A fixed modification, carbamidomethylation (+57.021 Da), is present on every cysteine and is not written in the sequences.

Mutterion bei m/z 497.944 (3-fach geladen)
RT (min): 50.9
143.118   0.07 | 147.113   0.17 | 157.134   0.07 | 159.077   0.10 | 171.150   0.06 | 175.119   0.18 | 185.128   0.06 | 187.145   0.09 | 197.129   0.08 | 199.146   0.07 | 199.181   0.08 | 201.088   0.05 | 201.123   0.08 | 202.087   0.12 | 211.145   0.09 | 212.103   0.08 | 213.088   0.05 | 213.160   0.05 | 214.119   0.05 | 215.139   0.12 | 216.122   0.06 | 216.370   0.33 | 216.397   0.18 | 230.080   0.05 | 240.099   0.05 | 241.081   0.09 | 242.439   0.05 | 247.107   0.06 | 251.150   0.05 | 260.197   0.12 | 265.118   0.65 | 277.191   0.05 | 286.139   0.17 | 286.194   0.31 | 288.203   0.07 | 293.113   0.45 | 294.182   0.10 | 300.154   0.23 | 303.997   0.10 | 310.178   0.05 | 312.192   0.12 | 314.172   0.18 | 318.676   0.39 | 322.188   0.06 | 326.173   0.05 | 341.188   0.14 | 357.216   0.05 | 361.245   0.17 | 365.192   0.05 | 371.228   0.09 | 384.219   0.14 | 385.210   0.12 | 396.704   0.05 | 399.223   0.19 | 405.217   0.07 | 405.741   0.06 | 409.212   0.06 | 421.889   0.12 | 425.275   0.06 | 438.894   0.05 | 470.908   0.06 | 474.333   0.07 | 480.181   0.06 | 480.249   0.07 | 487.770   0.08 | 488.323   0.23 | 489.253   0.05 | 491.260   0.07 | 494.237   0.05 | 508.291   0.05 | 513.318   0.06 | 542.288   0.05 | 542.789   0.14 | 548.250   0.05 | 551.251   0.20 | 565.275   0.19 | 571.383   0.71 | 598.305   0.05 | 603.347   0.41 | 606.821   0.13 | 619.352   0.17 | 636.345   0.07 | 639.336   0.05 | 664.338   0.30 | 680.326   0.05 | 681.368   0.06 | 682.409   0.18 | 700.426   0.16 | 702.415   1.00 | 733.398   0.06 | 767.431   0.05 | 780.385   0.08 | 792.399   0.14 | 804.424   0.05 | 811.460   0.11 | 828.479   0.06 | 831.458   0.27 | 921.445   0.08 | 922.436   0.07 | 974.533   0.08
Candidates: {"VQHEGLQEPLTLK": 0.99}
Explained intensity: 28%
Bonds covered: 10 of 12
Observed mass: 1490.810 Da
Matched peaks: 571.383 [y(5)], 286.194 [y(5)++], 664.338 [b(6)], 300.154 [int EGL], 551.251 [b(5)], 682.409 [y(6)-H2O], 147.113 [y(1)], 361.245 [y(3)], 700.426 [y(6)], 792.399 [b(7)], 260.197 [y(2)], 312.192 [int PLT], 811.460 [y(7)-NH3], 294.182 [int PLT-H2O], 921.445 [b(8)], 474.333 [y(4)], 636.345 [a(6)], 425.275 [int PLTL], 405.741 [y(7)-H2O++], 828.479 [y(7)], 277.191 [y(5)-H2O++], 494.237 [b(4)], 396.704 [b(7)++], 365.192 [b(3)]

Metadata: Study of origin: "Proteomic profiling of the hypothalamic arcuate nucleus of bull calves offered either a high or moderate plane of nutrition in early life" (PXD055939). Organism: Bos taurus. The sample: material: hypothalamic arcuate nucleus. For digestion, trypsin was used. Fragmentation was carried out by HCD, with Q Exactive HF as the instrument.